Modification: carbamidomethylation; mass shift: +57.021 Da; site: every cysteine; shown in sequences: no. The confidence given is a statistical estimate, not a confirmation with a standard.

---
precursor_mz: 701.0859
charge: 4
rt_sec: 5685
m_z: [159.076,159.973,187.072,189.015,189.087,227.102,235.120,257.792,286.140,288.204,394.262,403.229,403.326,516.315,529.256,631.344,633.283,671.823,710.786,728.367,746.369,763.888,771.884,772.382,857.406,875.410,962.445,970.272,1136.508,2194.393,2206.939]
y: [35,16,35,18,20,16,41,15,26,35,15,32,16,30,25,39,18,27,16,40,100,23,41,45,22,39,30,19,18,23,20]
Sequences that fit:
1. DAVPHPRFYCVLSPEASEDDLN[Deamidated]RL (confidence 0.99)
Mods: deamidation on N22; Elemental formula: C122H185N33O41S; Calculated monoisotopic mass: 2800.3126 Da; Bonds covered: 12 of 23; Residues the ladder does not order: D1-A2, P4-V11, P14-A16, R23-L24
Identified fragments: a2 159.076, b2 187.072, PE internal 227.102, PH internal 235.120, b3 286.140, y2 288.204, y3 403.229, y4 516.315, y5 631.344, b11++ 671.823, b12++ 728.367, y6 746.369, b13++ 771.884, b13++ M+1 772.382, y7-H2O 857.406, y7 875.410, y8 962.445

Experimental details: The sample was digested using Asp-N. The fragmentation method was HCD, and the measurements were made on Orbitrap Exploris 480.